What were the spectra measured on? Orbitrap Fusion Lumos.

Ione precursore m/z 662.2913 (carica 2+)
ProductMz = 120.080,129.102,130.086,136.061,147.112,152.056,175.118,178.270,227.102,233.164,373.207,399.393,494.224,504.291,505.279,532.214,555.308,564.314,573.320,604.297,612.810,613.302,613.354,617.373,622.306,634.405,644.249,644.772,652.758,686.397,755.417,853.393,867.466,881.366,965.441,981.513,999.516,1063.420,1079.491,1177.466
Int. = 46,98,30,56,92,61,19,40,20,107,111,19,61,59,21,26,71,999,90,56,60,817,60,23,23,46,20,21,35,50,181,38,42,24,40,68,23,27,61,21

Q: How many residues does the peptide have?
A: Residues: 10.

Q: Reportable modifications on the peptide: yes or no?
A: Yes. To be listed: phosphorylation on S6 and phosphorylation on S7.

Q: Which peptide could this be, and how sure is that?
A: FISRLS[+79.9663]S[+79.9663]PEK
Assignment confidence: 0.98

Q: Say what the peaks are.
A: [(120.080, "immonium F"), (129.102, "y1-H2O"), (130.086, "y1-NH3"), (147.112, "y1"), (227.102, "PE internal"), (233.164, "a2"), (373.207, "y3"), (504.291, "b4"), (532.214, "y8++"), (613.302, "precursor-H3PO4++"), (617.373, "b5"), (686.397, "b6-H3PO4"), (853.393, "b7-H3PO4"), (965.441, "y8-H3PO4"), (1063.420, "y8"), (1079.491, "b9-H3PO4"), (1177.466, "b9")]

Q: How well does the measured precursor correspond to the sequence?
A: We calculate m/z 662.2909, so the error is +0.6 ppm.